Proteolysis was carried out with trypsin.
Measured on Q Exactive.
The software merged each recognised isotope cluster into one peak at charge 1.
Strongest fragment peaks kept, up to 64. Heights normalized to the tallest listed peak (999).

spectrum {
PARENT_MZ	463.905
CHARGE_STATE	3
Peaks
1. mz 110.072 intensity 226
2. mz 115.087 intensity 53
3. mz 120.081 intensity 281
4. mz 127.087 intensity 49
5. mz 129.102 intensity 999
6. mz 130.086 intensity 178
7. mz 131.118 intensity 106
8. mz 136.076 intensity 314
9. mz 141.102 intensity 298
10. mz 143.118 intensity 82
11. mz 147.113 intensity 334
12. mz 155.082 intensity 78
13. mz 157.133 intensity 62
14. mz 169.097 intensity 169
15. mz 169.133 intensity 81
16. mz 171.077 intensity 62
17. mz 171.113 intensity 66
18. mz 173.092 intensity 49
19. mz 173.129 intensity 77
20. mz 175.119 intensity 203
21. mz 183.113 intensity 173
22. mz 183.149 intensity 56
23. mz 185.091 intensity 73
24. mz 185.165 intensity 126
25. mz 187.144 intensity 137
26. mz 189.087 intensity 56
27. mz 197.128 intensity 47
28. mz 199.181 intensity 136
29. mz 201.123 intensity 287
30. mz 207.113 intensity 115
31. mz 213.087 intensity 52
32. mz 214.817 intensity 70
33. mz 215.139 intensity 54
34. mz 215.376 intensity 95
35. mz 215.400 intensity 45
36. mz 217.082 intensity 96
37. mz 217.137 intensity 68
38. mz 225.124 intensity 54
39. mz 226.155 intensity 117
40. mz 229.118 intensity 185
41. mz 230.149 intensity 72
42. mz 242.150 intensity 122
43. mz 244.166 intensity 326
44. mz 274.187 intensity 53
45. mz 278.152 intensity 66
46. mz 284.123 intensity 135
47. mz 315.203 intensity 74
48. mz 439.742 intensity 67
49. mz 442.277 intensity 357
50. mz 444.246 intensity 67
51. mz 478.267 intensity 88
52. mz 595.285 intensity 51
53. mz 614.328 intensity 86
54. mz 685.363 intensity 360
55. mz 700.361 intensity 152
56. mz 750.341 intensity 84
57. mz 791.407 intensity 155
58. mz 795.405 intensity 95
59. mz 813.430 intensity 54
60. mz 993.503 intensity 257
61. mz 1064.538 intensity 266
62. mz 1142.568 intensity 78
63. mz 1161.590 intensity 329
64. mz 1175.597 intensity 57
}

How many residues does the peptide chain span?
It contains 13 residues.

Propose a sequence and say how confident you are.
IDPAN[Deamidated]GNTKYAPK
Probability: 95%

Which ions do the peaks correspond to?
y1-H2O: 129.102
y1: 147.113
y11: 1161.590
y2: 244.166
imm(Y): 136.076
a2: 201.123
y10: 1064.538
y9: 993.503
b2: 229.118
y1-NH3: 130.086
int. DPA: 284.123
y2-H2O: 226.155
y4: 478.267
y3: 315.203
y8++: 439.742

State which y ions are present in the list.
y1, y2, y3, y4, y8, y9, y10 and y11.

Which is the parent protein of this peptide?
Immunoglobulin heavy variable V14-3 (Ighv14-3, A0A075B5R9), residues 70 to 82 (other genes whose proteins hold it: 2).

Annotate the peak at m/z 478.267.
That peak, m/z 478.267, is y4: the last 4 residues (YAPK), charge 1+.